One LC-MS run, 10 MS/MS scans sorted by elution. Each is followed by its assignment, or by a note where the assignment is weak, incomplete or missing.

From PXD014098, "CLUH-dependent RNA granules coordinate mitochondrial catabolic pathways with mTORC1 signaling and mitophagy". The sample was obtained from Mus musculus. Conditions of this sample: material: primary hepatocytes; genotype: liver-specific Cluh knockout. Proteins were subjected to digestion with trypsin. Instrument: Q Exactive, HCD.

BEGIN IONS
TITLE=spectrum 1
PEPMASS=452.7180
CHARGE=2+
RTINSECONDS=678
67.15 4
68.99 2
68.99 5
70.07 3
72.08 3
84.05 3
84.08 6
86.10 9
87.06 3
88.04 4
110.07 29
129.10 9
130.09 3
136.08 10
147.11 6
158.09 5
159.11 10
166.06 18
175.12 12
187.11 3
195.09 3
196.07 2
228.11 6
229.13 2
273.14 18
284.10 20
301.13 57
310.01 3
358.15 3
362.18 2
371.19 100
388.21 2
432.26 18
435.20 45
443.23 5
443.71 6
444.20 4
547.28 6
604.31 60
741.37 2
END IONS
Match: YHGDSVAR
P(correct): 99%
Fragment annotation: 371.19: y7 2+; 604.31: y6; 301.13: b2; 110.07: immonium H; 432.26: y4; 273.14: a2; 175.12: y1; 159.11: int(SV-CO); 136.08: immonium Y; 443.71: precursor-H2O 2+; 547.28: y5; 158.09: y1-NH3; 444.20: precursor-NH3 2+; 88.04: immonium D; 72.08: immonium V; 358.15: b3; 187.11: int(SV); 195.09: int(HG); 229.13: y2-NH3; 362.18: y7-H2O 2+; 741.37: y7

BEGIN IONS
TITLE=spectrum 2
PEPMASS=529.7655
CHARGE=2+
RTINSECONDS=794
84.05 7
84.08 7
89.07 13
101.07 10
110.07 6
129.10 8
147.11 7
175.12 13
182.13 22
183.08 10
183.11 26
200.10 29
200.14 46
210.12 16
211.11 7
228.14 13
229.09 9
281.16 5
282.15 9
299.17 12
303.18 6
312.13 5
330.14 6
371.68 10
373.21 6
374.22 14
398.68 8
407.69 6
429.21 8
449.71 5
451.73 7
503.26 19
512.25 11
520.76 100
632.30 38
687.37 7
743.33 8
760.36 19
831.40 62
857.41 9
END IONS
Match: QVAQQ[Deamidated]EAQR
P(correct): 99%
Fragment annotation: 520.76: precursor-H2O 2+; 831.40: y7; 200.14: a2; 632.30: y5; 200.10: int(AQ); 503.26: y4; 760.36: y6; 210.12: b2-H2O; 374.22: y3; 175.12: y1; 228.14: b2; 299.17: b3; 101.07: a1; 371.68: y6-H2O 2+; 282.15: b3-NH3; 743.33: y6-NH3; 84.05: immonium E-H2O; 211.11: b2-NH3; 303.18: y2; 407.69: y7-NH3 2+; 281.16: b3-H2O

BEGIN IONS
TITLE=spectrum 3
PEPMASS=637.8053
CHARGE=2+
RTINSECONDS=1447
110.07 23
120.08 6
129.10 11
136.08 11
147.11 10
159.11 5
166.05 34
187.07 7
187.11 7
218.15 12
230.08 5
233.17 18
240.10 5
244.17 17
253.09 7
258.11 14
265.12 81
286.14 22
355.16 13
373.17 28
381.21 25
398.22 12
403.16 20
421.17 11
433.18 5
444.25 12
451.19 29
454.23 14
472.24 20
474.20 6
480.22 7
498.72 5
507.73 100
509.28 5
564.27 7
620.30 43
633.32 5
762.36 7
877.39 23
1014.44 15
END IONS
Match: FIHDQ[Deamidated]TSSNPK
P(correct): 98%
Fragment annotation: 507.73: y9 2+; 373.17: y7-NH3 2+; 877.39: y8; 110.07: immonium H; 233.17: a2; 244.17: y2; 1014.44: y9; 398.22: b3; 129.10: y1-H2O; 147.11: y1; 564.27: y10 2+; 762.36: y7; 120.08: immonium F; 633.32: y6; 498.72: y9-H2O 2+

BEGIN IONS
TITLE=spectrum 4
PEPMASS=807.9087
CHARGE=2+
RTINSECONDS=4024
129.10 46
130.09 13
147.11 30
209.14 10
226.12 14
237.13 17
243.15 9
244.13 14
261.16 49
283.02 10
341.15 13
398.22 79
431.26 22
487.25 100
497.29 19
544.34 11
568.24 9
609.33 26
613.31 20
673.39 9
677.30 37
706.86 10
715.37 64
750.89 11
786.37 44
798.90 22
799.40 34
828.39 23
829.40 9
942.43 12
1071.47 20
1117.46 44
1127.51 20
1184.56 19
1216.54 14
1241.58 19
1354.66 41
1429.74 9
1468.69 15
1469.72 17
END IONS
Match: GGAPDTTARDELGLNK
P(correct): 99%
Fragment annotation: 715.37: y13 2+; 261.16: y2; 129.10: y1-H2O; 1354.66: b14; 799.40: precursor-NH3 2+; 147.11: y1; 609.33: y11 2+; 431.26: y4; 798.90: precursor-H2O 2+; 1071.47: b11; 1241.58: b13; 1184.56: b12; 1468.69: b15; 226.12: int(GAP); 244.13: y2-NH3; 341.15: int(GAPD); 130.09: y1-NH3; 942.43: b10; 544.34: y5; 750.89: y14 2+; 706.86: y13-NH3 2+; 673.39: y6; 1429.74: y13; 243.15: y2-H2O

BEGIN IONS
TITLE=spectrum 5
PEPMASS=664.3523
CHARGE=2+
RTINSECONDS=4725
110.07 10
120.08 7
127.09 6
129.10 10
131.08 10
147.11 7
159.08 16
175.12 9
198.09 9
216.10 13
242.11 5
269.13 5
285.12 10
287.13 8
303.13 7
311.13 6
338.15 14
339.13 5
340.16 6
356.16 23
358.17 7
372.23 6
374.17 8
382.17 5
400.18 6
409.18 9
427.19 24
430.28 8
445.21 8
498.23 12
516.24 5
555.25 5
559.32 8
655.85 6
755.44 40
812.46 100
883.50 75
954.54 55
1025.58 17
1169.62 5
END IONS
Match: SAGSAAAGPVEAAIR
P(correct): 99%
Fragment annotation: 812.46: y8; 883.50: y9; 954.54: y10; 755.44: y7; 427.19: b6-H2O; 356.16: b5-H2O; 1025.58: y11; 159.08: b2; 216.10: b3; 498.23: b7-H2O; 131.08: a2; 285.12: b4-H2O; 198.09: b3-H2O; 175.12: y1; 374.17: b5; 430.28: y4; 287.13: int(AGSA); 445.21: b6; 559.32: y5; 303.13: b4; 1169.62: y13; 555.25: b8-H2O; 516.24: b7

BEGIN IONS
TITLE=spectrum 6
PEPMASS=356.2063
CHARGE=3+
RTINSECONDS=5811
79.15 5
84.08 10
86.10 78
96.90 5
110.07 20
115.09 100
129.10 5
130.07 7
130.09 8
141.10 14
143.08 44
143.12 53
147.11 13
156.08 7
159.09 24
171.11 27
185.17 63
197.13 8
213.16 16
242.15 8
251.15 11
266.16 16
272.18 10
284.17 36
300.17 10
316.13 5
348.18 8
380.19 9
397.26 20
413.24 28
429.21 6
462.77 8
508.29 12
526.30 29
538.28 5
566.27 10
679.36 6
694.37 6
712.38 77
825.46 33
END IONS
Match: AAVLWELHK
P(correct): 99%
Fragment annotation: 115.09: a2; 86.10: immonium L/I; 712.38: y5; 185.17: int(VL-CO); 143.12: int(AV-CO); 143.08: b2; 284.17: y2; 825.46: y6; 526.30: y4; 413.24: y6 2+; 171.11: int(AV); 159.09: immonium W; 110.07: immonium H; 397.26: y3; 266.16: y2-H2O; 213.16: int(VL); 147.11: y1; 508.29: y4-H2O; 251.15: int(LH); 272.18: int(LW-CO); 300.17: int(LW); 84.08: immonium K-NH3; 566.27: int(WELH); 380.19: int(ELH); 130.09: y1-NH3; 462.77: y7 2+; 348.18: y5-NH3 2+; 242.15: b3; 694.37: y5-H2O; 429.21: int(LWE); 316.13: int(WE); 129.10: y1-H2O

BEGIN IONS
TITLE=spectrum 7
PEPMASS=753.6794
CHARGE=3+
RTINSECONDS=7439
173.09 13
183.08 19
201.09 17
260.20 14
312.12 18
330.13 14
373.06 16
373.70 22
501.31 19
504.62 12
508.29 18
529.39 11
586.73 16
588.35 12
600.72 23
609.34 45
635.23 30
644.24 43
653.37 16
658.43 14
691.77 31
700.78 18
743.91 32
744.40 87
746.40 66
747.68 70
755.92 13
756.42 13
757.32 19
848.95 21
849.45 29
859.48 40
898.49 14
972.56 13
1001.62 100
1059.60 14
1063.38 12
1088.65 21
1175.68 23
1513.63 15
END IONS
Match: C[Pyro-carbamidomethyl]C[Carbamidomethyl]C[Carbamidomethyl]VADRTGHSLLHTLYGR
P(correct): 90%
Fragment annotation: 747.68: precursor-H2O 3+; 746.40: y6; 609.34: y5; 644.24: b11 2+; 859.48: y7; 691.77: b12-H2O 2+; 635.23: b11-H2O 2+; 849.45: y15 2+ 13C; 600.72: b10 2+; 373.70: y6 2+; 848.95: y15 2+; 757.32: b13 2+; 508.29: y4; 700.78: b12 2+; 1513.63: b13; 1059.60: y9; 898.49: y16 2+; 756.42: y13 2+ 13C; 755.92: y13 2+; 972.56: y8; 1063.38: b9

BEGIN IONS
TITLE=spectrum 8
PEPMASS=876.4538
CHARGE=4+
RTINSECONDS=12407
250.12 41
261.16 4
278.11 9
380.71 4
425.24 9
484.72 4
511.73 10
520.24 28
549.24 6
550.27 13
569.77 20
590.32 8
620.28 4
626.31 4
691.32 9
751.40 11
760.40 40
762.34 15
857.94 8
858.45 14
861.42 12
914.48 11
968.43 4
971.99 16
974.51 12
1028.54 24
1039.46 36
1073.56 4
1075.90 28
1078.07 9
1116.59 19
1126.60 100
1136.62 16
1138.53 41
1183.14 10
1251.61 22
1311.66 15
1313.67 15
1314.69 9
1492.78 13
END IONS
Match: NYPEGHQAAAVLPVLDLAQRQN[Deamidated]GWLPISAMNK
P(correct): 65%
Lower-ranked matches: NYPEGHQAAAVLPVLDLAQ[Deamidated]RQNGWLPISAMNK - 10%; NYPEGHQAAAVLPVLDLAQRQ[Deamidated]NGWLPISAMNK - 10%
The site of the modification is ambiguous.
Fragment annotation, assuming the first: 1126.60: y20 2+; 250.12: a2; 1138.53: b11; 760.40: y7; 1039.46: b10; 520.24: b10 2+; 1075.90: y30 3+; 1028.54: y18 2+; 1251.61: b12; 569.77: b11 2+; 1116.59: y10; 971.99: y17 2+; 858.45: y15 2+ 13C; 550.27: y5; 914.48: y16 2+; 751.40: y20 3+; 1183.14: y21 2+; 511.73: b10-NH3 2+; 1078.07: y19 2+; 278.11: b2; 425.24: int(PVLD); 857.94: y15 2+; 549.24: int(PEGHQ); 626.31: b12 2+; 261.16: y2; 968.43: b9; 484.72: b9 2+; 380.71: y7 2+; 620.28: int(PEGHQA)

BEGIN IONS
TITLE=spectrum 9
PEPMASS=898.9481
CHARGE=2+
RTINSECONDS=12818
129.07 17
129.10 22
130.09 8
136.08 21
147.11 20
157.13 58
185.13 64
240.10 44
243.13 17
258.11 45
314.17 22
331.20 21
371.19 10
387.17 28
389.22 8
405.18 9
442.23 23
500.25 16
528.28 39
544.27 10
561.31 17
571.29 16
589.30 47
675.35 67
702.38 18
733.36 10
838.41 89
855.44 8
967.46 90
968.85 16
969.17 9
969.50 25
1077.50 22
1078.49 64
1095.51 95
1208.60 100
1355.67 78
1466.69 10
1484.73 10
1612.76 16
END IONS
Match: ALEQFLQEYFD[Dehydrated]GNLK
P(correct): 85%
Lower-ranked matches: anything else - 15%
Fragment annotation: 1208.60: y10; 1095.51: y9; 967.46: y8; 838.41: y7; 1355.67: y11; 675.35: y6; 1078.49: y9-NH3; 185.13: b2; 157.13: a2; 589.30: b5; 258.11: int(EQ); 240.10: int(EQ-H2O); 528.28: y5; 387.17: int(EQF-H2O); 442.23: b4; 314.17: b3; 1077.50: y9-H2O; 129.10: y1-H2O; 136.08: immonium Y; 147.11: y1; 702.38: b6; 561.31: a5; 243.13: int(LE); 1612.76: y13; 571.29: b5-H2O; 371.19: int(LEQ); 1466.69: y12-NH3; 733.36: y12-H2O 2+; 405.18: int(EQF); 130.09: y1-NH3; 389.22: int(QFL)

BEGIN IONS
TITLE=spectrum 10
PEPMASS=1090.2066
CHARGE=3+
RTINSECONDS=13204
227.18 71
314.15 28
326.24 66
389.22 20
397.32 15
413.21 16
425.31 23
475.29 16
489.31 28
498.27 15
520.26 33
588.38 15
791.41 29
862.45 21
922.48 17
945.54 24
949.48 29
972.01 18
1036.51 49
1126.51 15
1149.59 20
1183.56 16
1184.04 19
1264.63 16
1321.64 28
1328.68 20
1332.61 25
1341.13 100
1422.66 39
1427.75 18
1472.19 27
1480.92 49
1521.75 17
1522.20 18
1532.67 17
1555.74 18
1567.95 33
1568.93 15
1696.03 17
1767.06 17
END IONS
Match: LLVVYPW[Dioxidation]TQRYFDSFGDLSSASAIMGNAK
P(correct): 85%
Lower-ranked matches: anything else - 15%
Fragment annotation: 1341.13: y24 2+; 227.18: b2; 326.24: b3; 1036.51: y11; 1422.66: y25 2+; 520.26: y5; 949.48: y10; 791.41: y8; 1321.64: y14; 1472.19: y26 2+; 1332.61: y24-NH3 2+; 425.31: b4; 862.45: y9; 1149.59: y12; 389.22: y4; 1555.74: y16; 1183.56: y22 2+; 1264.63: y13; 475.29: int(LVVY); 588.38: b5; 397.32: a4